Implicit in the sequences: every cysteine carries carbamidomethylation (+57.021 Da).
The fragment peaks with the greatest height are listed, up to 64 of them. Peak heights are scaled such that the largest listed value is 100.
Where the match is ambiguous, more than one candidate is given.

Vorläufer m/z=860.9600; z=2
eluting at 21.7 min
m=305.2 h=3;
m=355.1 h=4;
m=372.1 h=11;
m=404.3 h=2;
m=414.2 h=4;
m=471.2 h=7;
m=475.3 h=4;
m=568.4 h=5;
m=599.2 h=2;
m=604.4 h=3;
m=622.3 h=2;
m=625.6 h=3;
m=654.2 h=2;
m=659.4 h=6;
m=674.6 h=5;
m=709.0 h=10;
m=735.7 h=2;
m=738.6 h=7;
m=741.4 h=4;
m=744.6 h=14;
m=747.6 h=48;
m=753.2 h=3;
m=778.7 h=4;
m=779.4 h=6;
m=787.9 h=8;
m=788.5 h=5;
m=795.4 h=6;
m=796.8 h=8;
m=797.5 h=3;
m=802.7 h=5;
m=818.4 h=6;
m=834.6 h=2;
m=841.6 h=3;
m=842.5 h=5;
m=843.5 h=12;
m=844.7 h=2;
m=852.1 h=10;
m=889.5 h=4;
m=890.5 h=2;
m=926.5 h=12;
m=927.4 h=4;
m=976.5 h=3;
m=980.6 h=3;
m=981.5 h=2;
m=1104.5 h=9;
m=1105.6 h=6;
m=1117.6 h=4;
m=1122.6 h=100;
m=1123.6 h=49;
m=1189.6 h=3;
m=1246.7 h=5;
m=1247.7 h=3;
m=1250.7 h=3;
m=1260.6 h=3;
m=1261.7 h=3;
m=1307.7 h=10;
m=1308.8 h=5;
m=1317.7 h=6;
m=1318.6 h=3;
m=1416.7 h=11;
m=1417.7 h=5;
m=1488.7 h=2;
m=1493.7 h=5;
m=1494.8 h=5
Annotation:
y11: 1122.6
y11 iso1: 1123.6
y14²⁺: 747.6
b14²⁺: 744.6
y9: 926.5
b13: 1416.7
b13²⁺: 709.0
y13: 1307.7
precursor-H2O²⁺: 852.1
y11-H2O: 1104.5
b4: 471.2
b7: 795.4
b12: 1317.7
y14: 1493.7
b11: 1246.7
b13 iso1: 1417.7
y13 iso1: 1308.8
y14 iso1: 1494.8
y7: 741.4
y9 iso1: 927.4
b10: 1117.6
b3: 414.2
y5: 475.3
y3: 305.2
b11 iso1: 1247.7
b9: 980.6
y12: 1250.7
y6: 604.4
b12 iso1: 1318.6
y4: 404.3
b5: 599.2
b9 iso1: 981.5
Proposed sequence: VQWGKPVGQHEAVASK, 99%
Modifications: none | Matched intensity: 71% | Bonds covered: 11 of 15 | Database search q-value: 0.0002 | Order not shown by the fragments: V1-Q2, P6-V7, G8-Q9, S15-K16

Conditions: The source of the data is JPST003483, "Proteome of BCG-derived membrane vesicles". Sampled organism(s): Mycobacterium tuberculosis variant bovis BCG. The proteins had been digested by trypsin. Spectra were acquired on LTQ Orbitrap Velos Pro. Fragment tolerance: 0.5 m/z.